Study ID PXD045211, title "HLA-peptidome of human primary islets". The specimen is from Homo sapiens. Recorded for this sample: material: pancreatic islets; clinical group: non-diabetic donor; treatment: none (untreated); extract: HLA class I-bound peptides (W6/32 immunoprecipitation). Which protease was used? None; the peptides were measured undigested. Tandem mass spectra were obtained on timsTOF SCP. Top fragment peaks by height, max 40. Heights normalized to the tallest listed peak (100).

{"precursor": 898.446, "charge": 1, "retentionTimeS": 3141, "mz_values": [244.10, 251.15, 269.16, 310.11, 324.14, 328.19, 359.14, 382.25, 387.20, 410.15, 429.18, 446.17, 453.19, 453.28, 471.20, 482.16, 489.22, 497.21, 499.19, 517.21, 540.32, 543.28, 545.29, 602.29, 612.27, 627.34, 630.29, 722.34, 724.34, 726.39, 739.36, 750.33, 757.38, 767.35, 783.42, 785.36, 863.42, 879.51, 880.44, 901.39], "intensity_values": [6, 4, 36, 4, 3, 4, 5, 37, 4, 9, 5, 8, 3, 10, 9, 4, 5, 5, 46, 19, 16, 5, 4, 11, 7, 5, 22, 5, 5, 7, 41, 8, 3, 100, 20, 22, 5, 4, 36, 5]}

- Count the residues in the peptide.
  8 residues.

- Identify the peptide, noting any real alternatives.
    DGWSALHI (confidence 99%)

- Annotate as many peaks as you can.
  y2-H2O (251.15); y2 (269.16); b3 (359.14); y3 (382.25); b4 (446.17); y4 (453.28); a5 (489.22); b5-H2O (499.19); b5 (517.21); y5 (540.32); a6 (602.29); b6-H2O (612.27); b6 (630.29); y6 (726.39); a7 (739.36); b7 (767.35); y7 (783.42); precursor-H2O (880.44)

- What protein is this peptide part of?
  Notch-regulated ankyrin repeat-containing protein (NRARP, Q7Z6K4), residues 83 to 90.

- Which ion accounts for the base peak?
  Peak m/z 767.35 -> b7: the first 7 residues (DGWSALH), charge 1+.

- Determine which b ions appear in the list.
  b3, b4, b5, b6 and b7.

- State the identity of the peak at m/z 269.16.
  Ion y2 is the peak at m/z 269.16: the last 2 residues (HI), charge 1+.